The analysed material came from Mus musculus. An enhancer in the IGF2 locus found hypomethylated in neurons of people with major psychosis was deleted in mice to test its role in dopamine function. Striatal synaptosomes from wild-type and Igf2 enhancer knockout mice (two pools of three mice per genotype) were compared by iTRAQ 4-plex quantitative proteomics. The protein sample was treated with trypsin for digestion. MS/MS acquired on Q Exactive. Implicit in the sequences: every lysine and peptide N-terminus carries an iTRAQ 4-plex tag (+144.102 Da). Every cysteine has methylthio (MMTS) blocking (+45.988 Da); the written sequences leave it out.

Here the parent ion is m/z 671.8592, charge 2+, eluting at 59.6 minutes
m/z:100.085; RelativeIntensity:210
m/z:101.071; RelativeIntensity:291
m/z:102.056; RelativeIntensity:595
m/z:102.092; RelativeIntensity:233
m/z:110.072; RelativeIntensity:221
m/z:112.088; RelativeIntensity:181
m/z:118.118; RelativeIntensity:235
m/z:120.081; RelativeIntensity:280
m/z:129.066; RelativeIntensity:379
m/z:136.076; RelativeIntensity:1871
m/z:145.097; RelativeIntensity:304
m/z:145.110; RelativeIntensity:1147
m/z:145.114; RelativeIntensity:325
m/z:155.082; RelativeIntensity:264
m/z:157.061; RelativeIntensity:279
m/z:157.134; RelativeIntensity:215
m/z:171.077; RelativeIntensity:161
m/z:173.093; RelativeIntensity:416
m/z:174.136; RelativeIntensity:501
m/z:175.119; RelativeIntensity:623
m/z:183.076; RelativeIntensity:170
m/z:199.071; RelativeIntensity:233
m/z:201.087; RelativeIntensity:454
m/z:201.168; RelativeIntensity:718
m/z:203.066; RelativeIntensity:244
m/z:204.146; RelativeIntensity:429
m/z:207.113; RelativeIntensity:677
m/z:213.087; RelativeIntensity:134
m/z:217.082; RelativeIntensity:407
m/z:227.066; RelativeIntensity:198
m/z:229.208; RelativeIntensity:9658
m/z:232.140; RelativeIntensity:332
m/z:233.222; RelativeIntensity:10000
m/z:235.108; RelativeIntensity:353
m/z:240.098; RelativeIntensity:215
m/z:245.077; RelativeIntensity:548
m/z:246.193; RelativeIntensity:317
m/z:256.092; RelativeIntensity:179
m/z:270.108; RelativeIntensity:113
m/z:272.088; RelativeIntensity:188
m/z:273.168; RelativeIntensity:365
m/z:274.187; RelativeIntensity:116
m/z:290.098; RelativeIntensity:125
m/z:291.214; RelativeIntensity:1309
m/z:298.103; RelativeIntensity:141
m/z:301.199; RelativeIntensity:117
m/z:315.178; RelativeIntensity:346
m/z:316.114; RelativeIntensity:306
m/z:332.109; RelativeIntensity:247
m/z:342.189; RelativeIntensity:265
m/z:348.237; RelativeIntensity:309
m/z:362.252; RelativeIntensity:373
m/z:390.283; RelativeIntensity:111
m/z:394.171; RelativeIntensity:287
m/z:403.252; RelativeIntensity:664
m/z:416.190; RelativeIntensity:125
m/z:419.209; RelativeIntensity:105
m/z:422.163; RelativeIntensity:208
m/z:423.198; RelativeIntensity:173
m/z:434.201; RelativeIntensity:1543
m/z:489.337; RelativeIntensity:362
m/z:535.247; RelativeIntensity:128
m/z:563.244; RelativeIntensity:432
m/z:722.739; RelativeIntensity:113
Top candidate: SSDEAYAIAK
Est. probability: 0.99
Other candidates: none found
Mods: only the fixed ones
Molecular formula: C53[13C]6H95N13[15N]2O20
Precursor error: +1.4 ppm
Bond coverage: 5 of 9
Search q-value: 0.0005
Species: Mus musculus
Precursor neutral mass: 1341.704 Da
Annotated peaks: 291.21 is y1, 362.25 is y2, 232.14 is b1, 434.20 is b3, 563.24 is b4, 274.19 is y1-NH3, 416.19 is b3-H2O, 204.15 is a1, 535.25 is a4, 102.06 is imm E, 136.08 is imm Y, 145.11 is cleaved tag